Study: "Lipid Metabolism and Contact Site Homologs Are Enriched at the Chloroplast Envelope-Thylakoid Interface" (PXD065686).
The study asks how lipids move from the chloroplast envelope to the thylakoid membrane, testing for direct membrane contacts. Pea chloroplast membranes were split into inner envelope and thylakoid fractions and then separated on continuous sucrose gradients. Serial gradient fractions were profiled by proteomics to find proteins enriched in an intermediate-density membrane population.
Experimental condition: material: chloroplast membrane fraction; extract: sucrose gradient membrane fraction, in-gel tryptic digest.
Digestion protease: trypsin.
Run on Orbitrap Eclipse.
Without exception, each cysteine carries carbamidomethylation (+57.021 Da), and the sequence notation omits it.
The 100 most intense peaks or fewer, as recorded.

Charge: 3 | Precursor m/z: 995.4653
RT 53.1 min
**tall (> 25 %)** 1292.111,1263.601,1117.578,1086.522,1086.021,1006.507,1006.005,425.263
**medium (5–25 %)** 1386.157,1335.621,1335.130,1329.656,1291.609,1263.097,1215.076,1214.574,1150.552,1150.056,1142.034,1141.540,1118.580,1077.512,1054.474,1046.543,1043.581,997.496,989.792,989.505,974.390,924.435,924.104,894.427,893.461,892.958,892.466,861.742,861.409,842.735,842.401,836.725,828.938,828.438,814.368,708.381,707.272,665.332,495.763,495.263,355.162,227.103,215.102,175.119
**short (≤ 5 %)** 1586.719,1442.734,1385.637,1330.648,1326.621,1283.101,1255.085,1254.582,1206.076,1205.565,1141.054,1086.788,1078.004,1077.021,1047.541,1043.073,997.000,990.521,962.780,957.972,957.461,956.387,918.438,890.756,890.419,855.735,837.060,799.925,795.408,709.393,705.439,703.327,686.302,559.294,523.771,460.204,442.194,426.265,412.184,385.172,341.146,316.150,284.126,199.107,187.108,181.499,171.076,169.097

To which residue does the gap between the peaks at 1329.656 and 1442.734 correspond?
They sit 113.078 apart, and that matches leucine or isoleucine (L/I) (residue mass 113.084).

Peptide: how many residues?
A total of 28 residues.

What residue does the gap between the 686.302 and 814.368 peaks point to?
That is a gap of 128.066, so it matches glutamine (Q) (residue mass 128.059).

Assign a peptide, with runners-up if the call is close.
VDTSGPEQCPEEGRLPDAGPPSPADHLR
Probability correct: 99%

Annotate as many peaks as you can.
169.097 is internal PA | 175.119 is y1 | 187.108 is a2 | 199.107 is internal PE-28 | 215.102 is b2 | 227.103 is internal PE | 284.126 is internal GPE | 316.150 is b3 | 341.146 is internal PDAG | 355.162 is internal PEQ | 385.172 is b4-18 | 412.184 is internal GPEQ | 425.263 is y3 | 426.265 is y3+i | 442.194 is b5-18 | 460.204 is b5 | 495.263 is y9^2 | 495.763 is y9^2+i | 523.771 is y10^2 | 559.294 is y11^2 | 665.332 is y13^2 | 686.302 is b7 | 708.381 is y6 | 795.408 is y7 | 799.925 is y15^2 | 814.368 is b8 | 828.438 is y16^2 | 828.938 is y16^2+i | 890.419 is y25^3 | 890.756 is y25^3+i | 892.466 is y8 | 924.104 is y26^3 | 924.435 is y26^3+i | 956.387 is b9-18 | 974.390 is b9 | 989.505 is y9 | 989.792 is prec-17^3 | 997.496 is y19-17^2 | 1006.005 is y19^2 | 1006.507 is y19^2+i | 1046.543 is y10 | 1047.541 is y10+i | 1077.021 is y20-18^2 | 1077.512 is y20-17^2 | 1078.004 is y20-17^2+i | 1086.021 is y20^2 | 1086.522 is y20^2+i | 1117.578 is y11 | 1118.580 is y11+i | 1141.054 is y21-18^2 | 1141.540 is y21-17^2 | 1142.034 is y21-17^2+i | 1150.056 is y21^2 | 1150.552 is y21^2+i | 1205.565 is y22-18^2 | 1206.076 is y22-18^2+i | 1214.574 is y22^2 | 1215.076 is y22^2+i | 1254.582 is y23-17^2 | 1255.085 is y23-17^2+i | 1263.097 is y23^2 | 1263.601 is y23^2+i | 1283.101 is y24-17^2 | 1291.609 is y24^2 | 1292.111 is y24^2+i | 1326.621 is y25-17^2 | 1329.656 is y13 | 1330.648 is y13+i | 1335.130 is y25^2 | 1335.621 is y25^2+i | 1385.637 is y26^2 | 1442.734 is y14